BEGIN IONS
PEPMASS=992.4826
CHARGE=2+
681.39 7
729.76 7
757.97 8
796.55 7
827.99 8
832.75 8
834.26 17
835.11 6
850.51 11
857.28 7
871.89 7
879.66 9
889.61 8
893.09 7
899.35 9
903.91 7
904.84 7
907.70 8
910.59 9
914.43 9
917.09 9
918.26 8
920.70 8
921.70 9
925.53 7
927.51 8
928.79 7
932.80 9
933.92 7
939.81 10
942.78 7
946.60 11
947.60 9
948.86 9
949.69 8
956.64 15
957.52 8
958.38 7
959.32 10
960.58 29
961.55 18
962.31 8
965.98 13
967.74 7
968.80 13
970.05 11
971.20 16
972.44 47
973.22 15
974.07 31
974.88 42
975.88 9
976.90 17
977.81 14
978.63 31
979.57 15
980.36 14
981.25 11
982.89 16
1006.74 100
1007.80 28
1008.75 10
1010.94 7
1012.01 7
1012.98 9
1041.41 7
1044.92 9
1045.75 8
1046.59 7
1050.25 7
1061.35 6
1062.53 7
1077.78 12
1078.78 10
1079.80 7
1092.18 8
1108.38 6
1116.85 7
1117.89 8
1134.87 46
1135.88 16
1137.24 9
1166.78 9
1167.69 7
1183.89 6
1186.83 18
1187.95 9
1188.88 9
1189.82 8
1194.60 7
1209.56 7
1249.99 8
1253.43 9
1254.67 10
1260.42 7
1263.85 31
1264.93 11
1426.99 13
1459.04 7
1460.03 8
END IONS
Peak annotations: y(6)+ at 796.55, y(8)+ +PL at 1006.74, y(9)+ +A at 1077.78, y(10)+ +G at 1134.87, y(11)+ +E at 1263.85, y(12)+ +Y at 1426.99, b(7)+ at 850.51, b(8)+ +G at 907.70, b(9)+ +A at 978.63, y(10)-H2O+ at 1116.85, b(8)-H2O+ at 889.61, b(9)-H2O+ at 960.58, b(9)-H2O+ isotope at 961.55, b(9)+ isotope at 979.57, y(8)+ isotope at 1007.80, y(10)+ isotope at 1135.88, y(11)+ isotope at 1264.93
Assignment: ELVDTYEGAPLDEYTLR
Match confidence: very high
PTMs: none | Elemental formula: C88H134N20O32 | Theoretical neutral mass: 1982.9473 Da | Precursor mass error: +1.7 ppm | Cleavages seen: 6 of 16 | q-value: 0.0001 | Protein: NAD(P)H-quinone oxidoreductase subunit M, chloroplastic (SELMODRAFT_125882, D8SVC3) | Residues: 68-84 | Organism: Selaginella moellendorffii | Residues whose order the peaks leave open: E1-T5, P10-L11, D12-R17

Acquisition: Organism: Selaginella moellendorffii. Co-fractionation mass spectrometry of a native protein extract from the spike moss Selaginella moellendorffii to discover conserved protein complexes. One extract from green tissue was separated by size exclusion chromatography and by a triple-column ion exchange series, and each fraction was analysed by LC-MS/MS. Sample conditions: run type: fraction series; material: green tissue; extract: native protein extract, size exclusion chromatography; fraction: SEC fraction 20. Protein digestion was performed with trypsin. The peptides were measured on Orbitrap Fusion Lumos. Fragment masses are of low resolution, good to about 0.5 m/z.